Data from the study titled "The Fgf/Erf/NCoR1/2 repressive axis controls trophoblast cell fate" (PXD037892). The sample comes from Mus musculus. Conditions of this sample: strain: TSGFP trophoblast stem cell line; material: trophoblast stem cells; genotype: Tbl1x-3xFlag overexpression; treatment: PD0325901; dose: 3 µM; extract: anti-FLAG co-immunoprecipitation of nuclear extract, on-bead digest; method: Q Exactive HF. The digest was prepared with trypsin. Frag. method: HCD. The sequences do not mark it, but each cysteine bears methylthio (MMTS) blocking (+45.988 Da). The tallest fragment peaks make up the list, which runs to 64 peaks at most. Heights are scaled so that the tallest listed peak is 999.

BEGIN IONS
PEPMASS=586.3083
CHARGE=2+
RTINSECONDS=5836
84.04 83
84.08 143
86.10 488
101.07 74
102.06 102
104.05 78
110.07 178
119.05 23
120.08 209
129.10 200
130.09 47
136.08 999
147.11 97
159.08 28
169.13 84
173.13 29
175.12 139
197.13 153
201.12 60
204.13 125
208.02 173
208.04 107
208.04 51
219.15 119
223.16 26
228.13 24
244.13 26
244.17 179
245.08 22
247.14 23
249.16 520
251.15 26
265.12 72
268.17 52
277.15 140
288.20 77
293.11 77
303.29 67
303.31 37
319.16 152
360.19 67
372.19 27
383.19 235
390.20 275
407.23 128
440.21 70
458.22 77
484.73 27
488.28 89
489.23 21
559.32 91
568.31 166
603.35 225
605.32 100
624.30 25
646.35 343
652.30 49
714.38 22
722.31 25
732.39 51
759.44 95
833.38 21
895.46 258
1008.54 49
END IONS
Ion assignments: 147.11 -> y1 | 244.17 -> y2 | 407.23 -> y3 | 603.35 -> y5 | 732.39 -> y6 | 895.46 -> y7 | 1008.54 -> y8 | 277.15 -> b2 | 440.21 -> b3 | 129.10 -> y1-H2O | 130.09 -> y1-NH3 | 390.20 -> y3-NH3 | 714.38 -> y6-H2O | 249.16 -> a2 | 169.13 -> internal-PV-CO | 197.13 -> internal-PV | 265.12 -> internal-YE-CO | 293.11 -> internal-YE | 360.19 -> internal-PVY | 489.23 -> internal-YEPV | 84.04 -> immonium E-H2O | 84.08 -> immonium K-NH3 | 86.10 -> immonium L/I | 102.06 -> immonium E | 136.08 -> immonium Y
Top candidate: YLYEPVYPK (strong, 90%)
Theoretical neutral mass: 1170.5961 Da
Error: +5.1 ppm
Matched intensity: 58%
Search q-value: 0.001
Protein: Guanine nucleotide exchange factor subunit RIC1 (Ric1, Q69ZJ7)
Position in protein: 103-111
Organism: Mus musculus
Probably co-isolated: VFDKDGNGYISAAELR [z=3] - 175.12 -> y1 | 247.14 -> b2 | 288.20 -> y2 | 488.28 -> y4 | 559.32 -> y5 | 646.35 -> y6 | 759.44 -> y7 | 833.38 -> b8